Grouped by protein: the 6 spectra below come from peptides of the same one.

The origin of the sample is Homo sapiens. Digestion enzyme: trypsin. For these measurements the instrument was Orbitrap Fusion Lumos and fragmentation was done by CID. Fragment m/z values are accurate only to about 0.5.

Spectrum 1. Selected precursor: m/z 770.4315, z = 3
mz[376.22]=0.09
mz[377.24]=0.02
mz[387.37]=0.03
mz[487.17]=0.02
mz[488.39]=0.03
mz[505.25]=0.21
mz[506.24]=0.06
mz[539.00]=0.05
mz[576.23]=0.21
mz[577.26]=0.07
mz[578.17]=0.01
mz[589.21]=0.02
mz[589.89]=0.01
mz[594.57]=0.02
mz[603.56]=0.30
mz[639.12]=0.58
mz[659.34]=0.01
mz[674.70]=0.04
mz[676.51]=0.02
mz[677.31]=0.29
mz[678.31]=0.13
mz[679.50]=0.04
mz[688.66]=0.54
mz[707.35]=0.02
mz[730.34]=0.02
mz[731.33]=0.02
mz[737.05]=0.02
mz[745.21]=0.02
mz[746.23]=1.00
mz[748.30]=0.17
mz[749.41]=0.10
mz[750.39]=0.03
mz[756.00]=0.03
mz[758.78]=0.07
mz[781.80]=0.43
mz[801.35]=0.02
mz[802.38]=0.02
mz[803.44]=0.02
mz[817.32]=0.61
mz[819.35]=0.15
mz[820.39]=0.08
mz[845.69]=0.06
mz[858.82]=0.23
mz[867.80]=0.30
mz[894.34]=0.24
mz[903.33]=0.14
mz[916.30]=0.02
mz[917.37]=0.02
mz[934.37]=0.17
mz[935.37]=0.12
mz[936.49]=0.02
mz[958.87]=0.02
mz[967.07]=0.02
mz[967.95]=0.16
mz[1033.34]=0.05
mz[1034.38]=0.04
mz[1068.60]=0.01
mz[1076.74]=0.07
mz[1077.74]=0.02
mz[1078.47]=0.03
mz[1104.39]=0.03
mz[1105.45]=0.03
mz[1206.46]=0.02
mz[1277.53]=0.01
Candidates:
#1 (+229.16)-K(+229.16)GETTTEAVDAATAEK(+229.16) (confidence 0.99)
Matched peaks: 376.22 (y1), 377.24 (y1 isotope), 387.37 (b3^2), 488.39 (b5^2), 505.25 (y2), 506.24 (y2 isotope), 576.23 (y3), 577.26 (y3 isotope), 603.56 (b7^2), 639.12 (b8^2), 677.31 (y4), 678.31 (y4 isotope), 688.66 (b9^2), 730.34 (y5-18), 746.23 (b10^2), 748.30 (y5), 749.41 (y5 isotope), 781.80 (b11^2), 817.32 (b12^2), 819.35 (y6), 820.39 (y6 isotope), 858.82 (b13-17^2 or b13-18^2), 867.80 (b13^2), 894.34 (b14-17^2 or b14-18^2), 903.33 (b14^2), 916.30 (y7-18), 934.37 (y7), 935.37 (y7 isotope), 967.95 (b15^2), 1033.34 (y8), 1034.38 (y8 isotope), 1104.39 (y9)

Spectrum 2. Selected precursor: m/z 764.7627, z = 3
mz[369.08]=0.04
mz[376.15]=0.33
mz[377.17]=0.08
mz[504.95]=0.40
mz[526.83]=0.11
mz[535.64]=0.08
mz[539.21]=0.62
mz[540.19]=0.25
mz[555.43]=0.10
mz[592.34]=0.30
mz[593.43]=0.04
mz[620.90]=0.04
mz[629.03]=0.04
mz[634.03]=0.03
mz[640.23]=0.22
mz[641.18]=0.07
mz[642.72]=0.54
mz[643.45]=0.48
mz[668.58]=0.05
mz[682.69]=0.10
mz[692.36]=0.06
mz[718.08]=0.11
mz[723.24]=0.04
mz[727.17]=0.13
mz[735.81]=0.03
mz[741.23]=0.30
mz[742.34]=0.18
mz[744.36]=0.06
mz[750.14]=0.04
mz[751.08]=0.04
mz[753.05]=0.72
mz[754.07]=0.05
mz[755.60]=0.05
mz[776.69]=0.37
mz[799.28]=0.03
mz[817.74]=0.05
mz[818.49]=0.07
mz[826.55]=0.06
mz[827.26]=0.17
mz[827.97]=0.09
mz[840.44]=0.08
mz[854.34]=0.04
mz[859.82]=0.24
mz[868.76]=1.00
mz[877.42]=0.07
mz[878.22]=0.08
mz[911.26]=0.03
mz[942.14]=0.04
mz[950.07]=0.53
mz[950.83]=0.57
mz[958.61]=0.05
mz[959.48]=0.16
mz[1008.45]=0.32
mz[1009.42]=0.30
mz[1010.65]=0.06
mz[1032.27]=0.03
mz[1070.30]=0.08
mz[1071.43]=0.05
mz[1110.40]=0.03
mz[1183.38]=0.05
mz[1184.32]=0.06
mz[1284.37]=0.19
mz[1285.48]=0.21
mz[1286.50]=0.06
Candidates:
#1 (+229.16)-PEVIDASELTPAVTTYK(+229.16) (confidence 0.99)
Matched peaks: 376.15 (y1), 377.17 (y1 isotope), 504.95 (y7^2), 526.83 (b8-18^2), 535.64 (b8^2), 539.21 (y2), 540.19 (y2 isotope), 555.43 (y8^2), 592.34 (b9^2), 640.23 (y3), 641.18 (y3 isotope), 642.72 (b10^2), 723.24 (y4-18), 727.17 (b12^2), 741.23 (y4), 742.34 (y4 isotope), 776.69 (b13^2), 827.26 (b14^2), 840.44 (y5), 854.34 (b6), 877.42 (b15^2), 950.07 (b16-18^2), 959.48 (b16^2), 1008.45 (y7), 1070.30 (b8), 1071.43 (b8 isotope), 1183.38 (b9)

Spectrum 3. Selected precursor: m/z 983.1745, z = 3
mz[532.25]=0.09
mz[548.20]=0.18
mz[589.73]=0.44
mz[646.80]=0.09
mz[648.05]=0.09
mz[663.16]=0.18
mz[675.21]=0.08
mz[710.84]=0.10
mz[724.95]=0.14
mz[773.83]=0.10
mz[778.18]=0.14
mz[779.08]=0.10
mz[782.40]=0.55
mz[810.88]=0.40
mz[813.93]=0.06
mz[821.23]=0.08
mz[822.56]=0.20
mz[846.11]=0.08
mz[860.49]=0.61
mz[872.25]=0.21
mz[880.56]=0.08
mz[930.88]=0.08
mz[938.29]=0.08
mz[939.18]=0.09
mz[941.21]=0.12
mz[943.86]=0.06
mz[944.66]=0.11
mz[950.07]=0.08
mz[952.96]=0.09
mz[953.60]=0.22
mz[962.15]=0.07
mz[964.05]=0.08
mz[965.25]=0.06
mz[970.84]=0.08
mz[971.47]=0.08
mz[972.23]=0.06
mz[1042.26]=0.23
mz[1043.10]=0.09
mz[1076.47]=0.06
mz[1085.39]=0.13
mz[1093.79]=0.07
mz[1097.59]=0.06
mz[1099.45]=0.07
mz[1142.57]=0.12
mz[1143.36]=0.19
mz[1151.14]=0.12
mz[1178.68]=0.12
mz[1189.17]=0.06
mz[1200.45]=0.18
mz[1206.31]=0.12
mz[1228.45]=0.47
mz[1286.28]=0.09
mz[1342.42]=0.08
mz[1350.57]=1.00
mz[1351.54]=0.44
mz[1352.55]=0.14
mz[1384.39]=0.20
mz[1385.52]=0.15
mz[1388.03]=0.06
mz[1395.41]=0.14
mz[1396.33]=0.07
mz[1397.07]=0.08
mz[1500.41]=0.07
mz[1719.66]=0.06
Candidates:
#1 (+229.16)-K(+229.16)QYANDNGVDGVWTYDDATK(+229.16) (confidence 0.99)
Matched peaks: 532.25 (b5^2), 548.20 (y3), 589.73 (b6^2), 646.80 (b7^2), 663.16 (y4), 675.21 (b8^2), 724.95 (b9^2), 773.83 (b10-17^2 or b10-18^2), 778.18 (y5), 782.40 (b10^2), 810.88 (b11^2), 860.49 (b12^2), 941.21 (y6), 953.60 (b13^2), 1042.26 (y7), 1043.10 (y7 isotope), 1076.47 (b15-18^2), 1085.39 (b15^2), 1143.36 (b16^2), 1200.45 (b17^2), 1228.45 (y8), 1286.28 (b19^2), 1384.39 (y10), 1385.52 (y10 isotope), 1719.66 (b12)

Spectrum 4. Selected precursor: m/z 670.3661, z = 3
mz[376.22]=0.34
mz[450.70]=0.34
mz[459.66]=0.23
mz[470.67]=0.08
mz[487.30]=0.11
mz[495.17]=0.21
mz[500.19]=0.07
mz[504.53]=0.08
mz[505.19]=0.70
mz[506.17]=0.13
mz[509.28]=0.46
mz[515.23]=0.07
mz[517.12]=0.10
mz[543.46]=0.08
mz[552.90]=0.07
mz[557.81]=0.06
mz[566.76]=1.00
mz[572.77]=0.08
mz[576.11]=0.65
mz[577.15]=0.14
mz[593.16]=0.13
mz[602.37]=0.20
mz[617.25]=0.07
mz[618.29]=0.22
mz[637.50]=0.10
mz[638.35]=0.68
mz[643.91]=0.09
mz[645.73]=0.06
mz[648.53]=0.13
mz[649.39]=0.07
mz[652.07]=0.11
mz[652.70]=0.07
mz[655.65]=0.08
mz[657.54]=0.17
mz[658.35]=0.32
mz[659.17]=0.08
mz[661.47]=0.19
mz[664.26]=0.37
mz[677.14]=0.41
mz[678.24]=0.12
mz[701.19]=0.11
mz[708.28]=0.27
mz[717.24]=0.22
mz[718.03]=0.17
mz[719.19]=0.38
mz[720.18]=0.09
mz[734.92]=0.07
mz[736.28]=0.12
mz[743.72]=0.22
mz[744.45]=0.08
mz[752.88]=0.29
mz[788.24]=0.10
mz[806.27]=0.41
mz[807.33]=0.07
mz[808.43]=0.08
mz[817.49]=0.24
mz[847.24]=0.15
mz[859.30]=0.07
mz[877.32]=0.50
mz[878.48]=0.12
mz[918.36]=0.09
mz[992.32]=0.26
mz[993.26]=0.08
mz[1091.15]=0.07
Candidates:
#1 GETTTK(+229.16)AVDAETAEK(+229.16) (confidence 0.99)
Matched peaks: 376.22 (y1), 450.70 (b7-18^2), 459.66 (b7^2), 500.19 (b8-18^2), 505.19 (y2), 506.17 (y2 isotope), 509.28 (b8^2), 557.81 (b9-18^2), 566.76 (b9^2), 572.77 (y9-18^2), 576.11 (y3), 577.15 (y3 isotope), 593.16 (b10-18^2), 602.37 (b10^2), 664.26 (prec-18^3), 677.14 (y4), 678.24 (y4 isotope), 708.28 (b12-18^2), 717.24 (b12^2), 743.72 (b13-18^2), 752.88 (b13^2), 788.24 (y5-18), 806.27 (y5), 807.33 (y5 isotope), 808.43 (b14-18^2), 817.49 (b14^2), 847.24 (b6), 859.30 (y6-18), 877.32 (y6), 878.48 (y6 isotope), 918.36 (b7), 992.32 (y7), 993.26 (y7 isotope)

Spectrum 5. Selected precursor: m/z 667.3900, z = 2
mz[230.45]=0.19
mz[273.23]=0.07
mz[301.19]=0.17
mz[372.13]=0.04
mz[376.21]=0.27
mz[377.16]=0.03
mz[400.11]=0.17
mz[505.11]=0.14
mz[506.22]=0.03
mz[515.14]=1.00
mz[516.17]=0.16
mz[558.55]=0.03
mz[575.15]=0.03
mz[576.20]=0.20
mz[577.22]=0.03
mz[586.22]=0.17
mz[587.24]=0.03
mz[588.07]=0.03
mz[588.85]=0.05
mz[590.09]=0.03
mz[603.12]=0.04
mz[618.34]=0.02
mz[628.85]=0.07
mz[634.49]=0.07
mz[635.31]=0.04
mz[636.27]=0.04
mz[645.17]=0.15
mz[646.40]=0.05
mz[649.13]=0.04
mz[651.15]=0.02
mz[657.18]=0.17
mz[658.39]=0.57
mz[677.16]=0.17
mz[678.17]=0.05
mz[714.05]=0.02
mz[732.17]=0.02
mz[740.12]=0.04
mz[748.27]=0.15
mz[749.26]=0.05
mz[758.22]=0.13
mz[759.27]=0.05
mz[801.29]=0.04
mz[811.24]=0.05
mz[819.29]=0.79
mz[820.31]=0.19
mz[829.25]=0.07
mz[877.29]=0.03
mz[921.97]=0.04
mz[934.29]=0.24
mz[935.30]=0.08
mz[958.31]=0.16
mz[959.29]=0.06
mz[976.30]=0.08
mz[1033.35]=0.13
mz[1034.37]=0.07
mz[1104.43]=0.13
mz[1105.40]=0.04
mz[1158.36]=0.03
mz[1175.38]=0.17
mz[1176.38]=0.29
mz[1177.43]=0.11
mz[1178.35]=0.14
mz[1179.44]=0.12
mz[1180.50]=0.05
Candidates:
#1 (+229.16)-AVDAATAEK(+229.16) (confidence 0.99)
Matched peaks: 301.19 (b1), 372.13 (a2), 376.21 (y1), 377.16 (y1 isotope), 400.11 (b2), 505.11 (y2), 506.22 (y2 isotope), 515.14 (b3), 516.17 (b3 isotope), 576.20 (y3), 577.22 (y3 isotope), 586.22 (b4), 587.24 (b4 isotope), 657.18 (b5), 658.39 (prec-18^2), 677.16 (y4), 678.17 (y4 isotope), 748.27 (y5), 749.26 (y5 isotope), 758.22 (b6), 759.27 (b6 isotope), 811.24 (b7-18), 819.29 (y6), 820.31 (y6 isotope), 829.25 (b7), 934.29 (y7), 935.30 (y7 isotope), 958.31 (b8), 959.29 (b8 isotope), 1033.35 (y8), 1034.37 (y8 isotope)

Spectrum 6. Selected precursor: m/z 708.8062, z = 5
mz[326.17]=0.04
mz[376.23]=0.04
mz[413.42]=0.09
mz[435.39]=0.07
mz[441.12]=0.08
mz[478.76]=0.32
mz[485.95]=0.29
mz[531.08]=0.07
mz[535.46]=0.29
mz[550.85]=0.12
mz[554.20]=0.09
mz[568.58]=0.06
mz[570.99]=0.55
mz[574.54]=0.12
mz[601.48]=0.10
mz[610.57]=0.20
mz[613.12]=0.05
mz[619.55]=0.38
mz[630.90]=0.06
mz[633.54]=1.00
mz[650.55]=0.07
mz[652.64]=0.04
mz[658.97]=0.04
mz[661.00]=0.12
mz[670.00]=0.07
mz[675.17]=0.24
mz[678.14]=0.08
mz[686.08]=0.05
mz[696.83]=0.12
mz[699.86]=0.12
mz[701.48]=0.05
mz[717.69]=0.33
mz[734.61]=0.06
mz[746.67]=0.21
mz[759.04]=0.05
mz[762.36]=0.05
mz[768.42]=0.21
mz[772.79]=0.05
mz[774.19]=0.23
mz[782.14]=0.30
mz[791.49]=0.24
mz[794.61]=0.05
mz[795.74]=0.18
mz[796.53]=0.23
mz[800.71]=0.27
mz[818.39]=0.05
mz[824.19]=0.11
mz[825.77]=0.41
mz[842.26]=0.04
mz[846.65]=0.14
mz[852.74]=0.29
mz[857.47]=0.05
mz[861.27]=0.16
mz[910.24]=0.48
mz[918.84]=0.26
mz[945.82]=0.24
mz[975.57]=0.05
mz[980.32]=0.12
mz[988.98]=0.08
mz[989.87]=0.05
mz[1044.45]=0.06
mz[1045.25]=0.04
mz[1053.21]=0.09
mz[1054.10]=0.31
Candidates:
#1 (+229.16)-TFTVTEK(+229.16)PEVIDASELTPAVTTYK(+229.16)LV (confidence 0.99)
Matched peaks: 376.23 (y4^2), 633.54 (b7^2), 746.67 (b9^2), 825.77 (y13^2), 910.24 (b12^2), 918.84 (y15^2), 945.82 (b13^2), 975.57 (y16^2), 988.98 (b14^2)

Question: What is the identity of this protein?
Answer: Immunoglobulin G-binding protein G (spg, P06654, Streptococcus sp.).

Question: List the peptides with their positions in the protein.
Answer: KGETTTEAVDAATAEK (239-254), AVDAATAEK (246-254), TFTVTEKPEVIDASELTPAVTTYKLV (277-302), PEVIDASELTPAVTTYK (284-300), GETTTKAVDAETAEK (310-324), KQYANDNGVDGVWTYDDATK (327-346).

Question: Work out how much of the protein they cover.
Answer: Coverage 17% (77/448 residues).